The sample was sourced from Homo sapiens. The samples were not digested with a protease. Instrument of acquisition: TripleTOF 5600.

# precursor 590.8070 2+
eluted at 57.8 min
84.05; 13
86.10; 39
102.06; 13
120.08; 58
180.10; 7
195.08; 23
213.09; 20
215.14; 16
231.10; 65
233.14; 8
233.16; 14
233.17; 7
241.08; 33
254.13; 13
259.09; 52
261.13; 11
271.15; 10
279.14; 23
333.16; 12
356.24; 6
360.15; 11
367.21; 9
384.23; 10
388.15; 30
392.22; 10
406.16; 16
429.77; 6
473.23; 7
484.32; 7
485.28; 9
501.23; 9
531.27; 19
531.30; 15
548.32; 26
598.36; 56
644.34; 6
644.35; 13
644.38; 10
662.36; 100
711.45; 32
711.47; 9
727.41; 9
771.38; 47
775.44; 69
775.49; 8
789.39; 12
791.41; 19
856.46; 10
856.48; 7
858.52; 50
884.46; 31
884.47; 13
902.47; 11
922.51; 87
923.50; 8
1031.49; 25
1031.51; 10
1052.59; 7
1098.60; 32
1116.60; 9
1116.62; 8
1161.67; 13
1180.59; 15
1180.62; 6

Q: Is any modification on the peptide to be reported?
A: Modified: yes (oxidation on M8).

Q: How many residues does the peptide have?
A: Residues: 9.

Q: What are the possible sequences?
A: EEFLNRLM[Oxidation]I (0.99)

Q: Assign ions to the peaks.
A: a1 102.06 | immonium F 120.08 | y2-CH4SO 215.14 | a2 231.10 | b2-H2O 241.08 | b2 259.09 | y2-H2O 261.13 | internal-NR 271.15 | y2 279.14 | internal-LNR 384.23 | b3-H2O 388.15 | y3 392.22 | b3 406.16 | y4-CH4SO 484.32 | b4-H2O 501.23 | internal-NRLM[Oxidation] 531.27 | y4-NH3 531.30 | y4 548.32 | y5-CH4SO 598.36 | y5 662.36 | y6-CH4SO 711.45 | b6-H2O 771.38 | y6 775.44 | b6 789.39 | y7-CH4SO 858.52 | b7-H2O 884.46 | b7 902.47 | y7 922.51 | y7 isotope 923.50 | b8-H2O 1031.49 | prec 1180.59

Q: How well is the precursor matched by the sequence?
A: The error is +3.1 ppm, given a calculated m/z of 590.8052.

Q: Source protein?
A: Spatacsin (SPG11, Q96JI7), residues 499 to 507.